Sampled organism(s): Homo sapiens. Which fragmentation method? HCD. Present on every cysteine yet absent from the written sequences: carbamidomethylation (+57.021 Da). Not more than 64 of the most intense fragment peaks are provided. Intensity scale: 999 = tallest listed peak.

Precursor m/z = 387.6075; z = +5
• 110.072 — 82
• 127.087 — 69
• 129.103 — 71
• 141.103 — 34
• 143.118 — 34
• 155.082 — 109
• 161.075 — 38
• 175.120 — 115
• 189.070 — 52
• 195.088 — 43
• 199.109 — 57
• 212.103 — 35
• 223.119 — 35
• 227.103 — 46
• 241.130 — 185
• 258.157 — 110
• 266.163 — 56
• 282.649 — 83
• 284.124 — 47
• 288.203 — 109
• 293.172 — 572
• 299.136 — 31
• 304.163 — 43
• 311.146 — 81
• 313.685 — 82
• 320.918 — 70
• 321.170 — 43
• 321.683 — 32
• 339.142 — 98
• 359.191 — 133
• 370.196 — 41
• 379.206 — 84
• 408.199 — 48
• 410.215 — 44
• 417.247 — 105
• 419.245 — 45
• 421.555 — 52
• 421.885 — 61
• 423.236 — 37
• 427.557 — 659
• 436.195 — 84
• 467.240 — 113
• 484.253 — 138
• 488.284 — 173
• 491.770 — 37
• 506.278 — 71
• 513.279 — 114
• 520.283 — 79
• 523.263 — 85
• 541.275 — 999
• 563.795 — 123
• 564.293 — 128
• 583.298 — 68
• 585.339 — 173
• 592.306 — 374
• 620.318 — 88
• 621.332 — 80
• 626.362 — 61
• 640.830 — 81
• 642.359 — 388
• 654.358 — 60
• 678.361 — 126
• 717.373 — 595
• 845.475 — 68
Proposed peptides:
  TRPEGIPGSGHKPNSMLR | very strong, 99%
PTMs: none
Elemental formula: C81H136N28O25S
Calculated mass: 1932.9952 Da
Mass error: +3.0 ppm
Share of listed intensity explained: 66%
Bond coverage: 15 of 17
Organism: Homo sapiens
Order not shown by the fragments: T1-R2, P3-E4
Ions assigned: 541.28 = b5, 427.56 = y12+++, 717.37 = y6, 592.31 = y11++, 241.13 = b2-NH3, 484.25 = b4, 359.19 = y6++, 564.29 = PGSGHK internal, 563.80 = y10++, 175.12 = y1, 513.28 = a5, 258.16 = b2, 155.08 = PG internal, 288.20 = y2, 339.14 = GSGH internal, 620.32 = y5, 523.26 = b5-H2O, 436.20 = PGSGH internal, 110.07 = immonium H, 640.83 = y12++, 520.28 = y9++, 506.28 = y4, 127.09 = PG-CO internal, 583.30 = y11-H2O++, 845.48 = y7, 626.36 = a6, 654.36 = b6, 199.11 = PE-CO internal, 266.16 = HK internal, 284.12 = PEG internal, 227.10 = PE internal, 419.25 = y3, 410.22 = SGHK internal, 195.09 = GH internal, 423.24 = y7++, 491.77 = y8++, 212.10 = PN internal, 299.14 = PNS internal